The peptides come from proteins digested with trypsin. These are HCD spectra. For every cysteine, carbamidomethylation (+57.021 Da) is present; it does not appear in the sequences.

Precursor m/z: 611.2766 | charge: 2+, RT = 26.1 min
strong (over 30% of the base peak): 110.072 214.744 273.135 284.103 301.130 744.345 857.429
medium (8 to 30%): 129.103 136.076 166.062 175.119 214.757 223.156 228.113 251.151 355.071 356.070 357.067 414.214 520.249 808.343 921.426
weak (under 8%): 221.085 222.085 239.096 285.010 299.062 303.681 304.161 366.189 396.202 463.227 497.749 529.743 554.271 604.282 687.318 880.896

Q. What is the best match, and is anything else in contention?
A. YHLGM[+15.9949]YHER
Match probability: 99%

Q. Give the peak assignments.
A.
imm H: 110.072
imm Y: 136.076
y1: 175.119
int HL-28: 223.156
int HL: 251.151
a2: 273.135
b2: 301.130
y2: 304.161
b3-18: 396.202
b3: 414.214
y8-64^2: 497.749
y8^2: 529.743
b5-64: 554.271
y4: 604.282
y5-64: 687.318
y6-64: 744.345
y6: 808.343
y7-64: 857.429
y7: 921.426

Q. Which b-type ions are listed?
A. b2 and b3.

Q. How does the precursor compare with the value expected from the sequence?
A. The expected m/z is 611.2771, making the error -0.8 ppm.

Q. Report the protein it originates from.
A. 2-oxoglutarate dehydrogenase-like, mitochondrial (OGDHL, Q9ULD0, Homo sapiens), residues 336 to 344; number of other genes with the same peptide: 1.